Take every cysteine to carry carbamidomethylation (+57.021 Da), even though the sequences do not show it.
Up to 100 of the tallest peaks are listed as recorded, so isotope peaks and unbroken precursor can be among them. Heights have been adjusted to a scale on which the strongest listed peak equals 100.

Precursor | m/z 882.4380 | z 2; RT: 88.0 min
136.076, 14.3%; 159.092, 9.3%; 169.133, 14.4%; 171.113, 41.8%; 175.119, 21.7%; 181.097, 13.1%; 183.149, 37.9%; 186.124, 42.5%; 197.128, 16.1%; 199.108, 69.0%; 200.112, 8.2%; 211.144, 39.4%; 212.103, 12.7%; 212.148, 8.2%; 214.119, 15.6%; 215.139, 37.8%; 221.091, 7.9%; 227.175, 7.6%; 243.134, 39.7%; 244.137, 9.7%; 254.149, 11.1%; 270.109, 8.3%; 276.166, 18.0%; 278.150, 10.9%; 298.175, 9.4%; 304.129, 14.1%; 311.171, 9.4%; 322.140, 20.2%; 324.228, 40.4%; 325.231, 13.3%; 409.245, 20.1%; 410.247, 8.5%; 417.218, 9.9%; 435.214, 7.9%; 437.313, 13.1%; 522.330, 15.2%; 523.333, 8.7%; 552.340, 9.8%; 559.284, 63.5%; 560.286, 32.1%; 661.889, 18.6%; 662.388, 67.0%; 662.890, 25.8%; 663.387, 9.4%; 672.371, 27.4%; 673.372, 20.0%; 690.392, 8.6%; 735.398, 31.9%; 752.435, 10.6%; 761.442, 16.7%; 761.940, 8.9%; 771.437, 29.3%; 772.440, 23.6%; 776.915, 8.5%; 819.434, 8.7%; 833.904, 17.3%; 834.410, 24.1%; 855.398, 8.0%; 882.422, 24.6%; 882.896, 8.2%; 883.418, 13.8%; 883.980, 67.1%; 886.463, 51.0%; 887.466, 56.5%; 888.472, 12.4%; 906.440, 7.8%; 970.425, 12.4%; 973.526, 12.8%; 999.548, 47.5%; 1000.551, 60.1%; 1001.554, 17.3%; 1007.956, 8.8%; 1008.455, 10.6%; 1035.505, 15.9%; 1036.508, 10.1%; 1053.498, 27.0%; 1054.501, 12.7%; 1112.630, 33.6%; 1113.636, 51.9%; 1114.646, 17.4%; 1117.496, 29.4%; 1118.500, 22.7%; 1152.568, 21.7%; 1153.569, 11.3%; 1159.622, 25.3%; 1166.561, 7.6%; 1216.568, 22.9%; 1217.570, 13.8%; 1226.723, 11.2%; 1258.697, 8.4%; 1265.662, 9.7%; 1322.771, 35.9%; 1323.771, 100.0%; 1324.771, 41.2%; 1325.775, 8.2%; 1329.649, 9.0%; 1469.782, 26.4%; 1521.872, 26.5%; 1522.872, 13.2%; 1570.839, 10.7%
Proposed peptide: YGTLLVFDEVM[+15.9949]TGFR - 90%
Cleavages seen: 8 of 14 | Observed mass: 1762.861 Da | Order taken from the database: Y1-G2, E9-F14
Marked peaks:
y9	1117.496
y9-CH4SO	1053.498
y10	1216.568
y9 isotope	1118.500
y10-CH4SO	1152.568
y1	175.119
b3	322.140
Y immonium	136.076
b3-H2O	304.129
y10 isotope	1217.570
y9-CH4SO isotope	1054.501
y8	970.425
y10-CH4SO isotope	1153.569
b4-H2O	417.218
y11	1329.649
y7	855.398
b2	221.091

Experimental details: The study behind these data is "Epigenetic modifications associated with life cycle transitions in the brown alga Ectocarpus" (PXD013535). Species: Ectocarpus siliculosus. Sample details: strain: Ec32; material: histones from isolated nuclei; extract: acid-extracted histones, SDS-PAGE gel band, protease digest. The peptides come from proteins digested with trypsin. Fragmentation was carried out by HCD, with Q Exactive HF-X as the instrument.